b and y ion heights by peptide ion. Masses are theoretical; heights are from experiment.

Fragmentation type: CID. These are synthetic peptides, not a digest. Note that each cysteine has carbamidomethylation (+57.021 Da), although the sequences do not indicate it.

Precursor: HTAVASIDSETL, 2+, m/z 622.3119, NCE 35
233.15: 130 = y2
239.11: 8 = b2
284.15: 2 = b6++
310.15: 11 = b3
362.19: 16 = y3
398.20: 10 = b8++
409.22: 64 = b4
441.72: 11 = b9++
449.22: 27 = y4
480.26: 79 = b5
506.24: 92 = b10++
556.76: 999 = b11++
564.25: 154 = y5
567.29: 73 = b6
677.34: 56 = y6
680.37: 183 = b7
764.37: 76 = y7
795.40: 90 = b8
835.40: 79 = y8
882.43: 45 = b9
934.47: 16 = y9
1005.51: 2 = y10
1011.47: 393 = b10
1106.56: 1 = y11
1112.52: 50 = b11

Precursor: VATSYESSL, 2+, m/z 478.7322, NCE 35
171.11: 49 = b2
219.13: 318 = y2
272.16: 22 = b3
306.17: 601 = y3
359.19: 167 = b4
435.21: 999 = y4
522.26: 202 = b5
598.27: 500 = y5
651.30: 489 = b6
685.30: 95 = y6
738.33: 177 = b7
786.35: 126 = y7
825.36: 480 = b8
857.39: 9 = y8

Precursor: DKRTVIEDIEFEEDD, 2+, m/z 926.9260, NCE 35
378.11: 45 = y3
400.23: 6 = b3
421.74: 6 = b7++
479.25: 21 = b8++
501.28: 13 = b4
507.16: 35 = y4
535.80: 20 = b9++
600.32: 85 = b10++
600.35: 85 = b5
654.23: 157 = y5
673.85: 47 = b11++
713.43: 200 = b6
738.37: 217 = b12++
783.27: 87 = y6
802.89: 333 = b13++
805.37: 31 = y13++
842.47: 209 = b7
860.41: 999 = b14++
869.41: 629 = y14++
896.35: 255 = y7
957.50: 306 = b8
1011.38: 19 = y8
1070.58: 300 = b9
1140.42: 56 = y9
1199.63: 348 = b10
1253.51: 29 = y10
1346.70: 186 = b11
1352.57: 2 = y11
1453.62: 14 = y12
1475.74: 83 = b12
1604.78: 9 = b13
1609.72: 17 = y13

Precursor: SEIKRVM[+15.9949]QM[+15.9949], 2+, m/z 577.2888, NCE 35
166.05: 157 = y1
217.08: 205 = b2
294.11: 178 = y2
330.17: 6 = b3
348.66: 24 = y5++
357.22: 32 = b6++
412.71: 152 = y6++
430.74: 85 = b7++
441.15: 603 = y3
458.26: 261 = b4
469.25: 999 = y7++
494.77: 739 = b8++
540.22: 175 = y4
614.36: 142 = b5
696.32: 350 = y5
713.43: 209 = b6
824.41: 167 = y6
860.47: 352 = b7
937.50: 125 = y7
988.52: 897 = b8
1066.54: 4 = y8

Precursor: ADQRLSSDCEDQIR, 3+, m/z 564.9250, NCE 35
175.12: 115 = y1
187.07: 64 = b2
236.12: 4 = b4++
266.15: 16 = y4++
288.20: 206 = y2
292.66: 15 = b5++
315.13: 20 = b3
330.67: 31 = y5++
336.18: 113 = b6++
379.69: 46 = b7++
410.68: 562 = y6++
416.26: 242 = y3
437.21: 336 = b8++
468.20: 338 = y7++
471.23: 188 = b4
511.71: 290 = y8++
517.22: 253 = b9++
531.29: 999 = y4
555.23: 116 = y9++
581.74: 201 = b10++
584.32: 308 = b5
611.77: 66 = y10++
639.26: 210 = b11++
660.33: 852 = y5
671.35: 500 = b6
689.82: 293 = y11++
703.29: 301 = b12++
753.85: 941 = y12++
758.38: 230 = b7
759.83: 289 = b13++
811.37: 186 = y13++
820.36: 440 = y6
873.41: 294 = b8
935.39: 135 = y7
1022.42: 125 = y8
1033.44: 51 = b9
1109.45: 12 = y9
1162.48: 9 = b10
1222.54: 1 = y10
1277.51: 7 = b11
1405.56: 4 = b12
1518.65: 1 = b13

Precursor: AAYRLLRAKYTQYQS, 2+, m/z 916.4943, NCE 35
306.14: 7 = b3
397.17: 25 = y3
458.28: 2 = b8++
459.22: 9 = y7++
462.25: 89 = b4
522.33: 49 = b9++
525.23: 12 = y4
572.79: 9 = y9++
575.33: 48 = b5
603.86: 29 = b10++
626.28: 30 = y5
629.33: 13 = y10++
654.38: 54 = b11++
688.41: 110 = b6
718.41: 160 = b12++
763.93: 48 = y12++
789.34: 20 = y6
799.94: 290 = b13++
844.52: 106 = b7
845.46: 126 = y13++
863.97: 999 = b14++
915.55: 1 = b8
917.44: 2 = y7
988.47: 92 = y8
1043.65: 60 = b9
1144.57: 64 = y9
1206.71: 19 = b10
1257.66: 71 = y10
1307.76: 14 = b11
1370.74: 108 = y11
1435.82: 9 = b12
1526.84: 1 = y12
1598.88: 2 = b13

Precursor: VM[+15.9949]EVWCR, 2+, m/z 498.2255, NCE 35
175.12: 31 = y1
247.11: 219 = b2
335.15: 106 = y2
376.15: 160 = b3
448.69: 246 = y6++
475.22: 224 = b4
521.23: 457 = y3
620.30: 230 = y4
661.30: 42 = b5
749.34: 999 = y5
821.33: 40 = b6
896.38: 53 = y6

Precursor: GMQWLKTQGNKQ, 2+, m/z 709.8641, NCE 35
275.17: 95 = y2
317.13: 235 = b3
338.17: 9 = y6++
389.21: 51 = y3
402.22: 15 = y7++
423.22: 12 = b7++
446.24: 188 = y4
487.25: 16 = b8++
503.21: 421 = b4
515.76: 8 = b9++
551.80: 283 = y9++
572.78: 94 = b10++
574.29: 76 = y5
616.29: 999 = b5
636.83: 205 = b11++
675.34: 747 = y6
681.35: 139 = y11++
744.39: 46 = b6
803.44: 858 = y7
845.43: 284 = b7
916.52: 670 = y8
973.49: 350 = b8
1030.51: 117 = b9
1102.60: 534 = y9
1144.56: 373 = b10
1230.66: 49 = y10
1272.65: 398 = b11
1361.70: 1 = y11

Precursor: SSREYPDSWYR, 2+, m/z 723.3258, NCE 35
312.14: 1 = b5++
331.17: 36 = b3
338.18: 15 = y2
412.19: 2 = y6++
418.18: 4 = b7++
460.22: 52 = b4
461.70: 8 = b8++
493.72: 4 = y7++
524.26: 18 = y3
554.74: 5 = b9++
558.24: 3 = y8++
611.29: 999 = y4
623.28: 68 = b5
636.27: 35 = b10++
636.29: 35 = y9++
679.81: 13 = y10++
720.33: 1 = b6
726.32: 7 = y5
823.37: 220 = y6
835.36: 942 = b7
922.39: 37 = b8
986.44: 130 = y7
1108.47: 78 = b9
1115.48: 76 = y8
1271.53: 68 = b10
1271.58: 68 = y9

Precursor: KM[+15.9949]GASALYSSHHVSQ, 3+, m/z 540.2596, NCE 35
167.08: 1 = b3++
234.11: 207 = y2
246.12: 1 = b5++
276.14: 18 = b2
281.64: 4 = b6++
304.15: 7 = y5++
333.16: 24 = b3
333.18: 24 = y3
338.18: 12 = b7++
347.67: 21 = y6++
391.18: 96 = y7++
404.20: 8 = b4
419.71: 29 = b8++
463.23: 61 = b9++
470.24: 61 = y4
472.71: 192 = y8++
562.27: 130 = b6
564.78: 4 = y10++
575.27: 26 = b11++
607.29: 86 = y5
608.29: 27 = y11++
643.80: 356 = b12++
643.81: 356 = y12++
672.32: 112 = y13++
675.35: 332 = b7
693.34: 966 = b13++
694.33: 300 = y6
736.85: 999 = b14++
745.84: 517 = y14++
781.36: 245 = y7
838.41: 67 = b8
925.44: 10 = b9
944.42: 99 = y8
1012.48: 7 = b10
1057.51: 9 = y9
1128.54: 3 = y10
1149.54: 16 = b11
1215.58: 3 = y11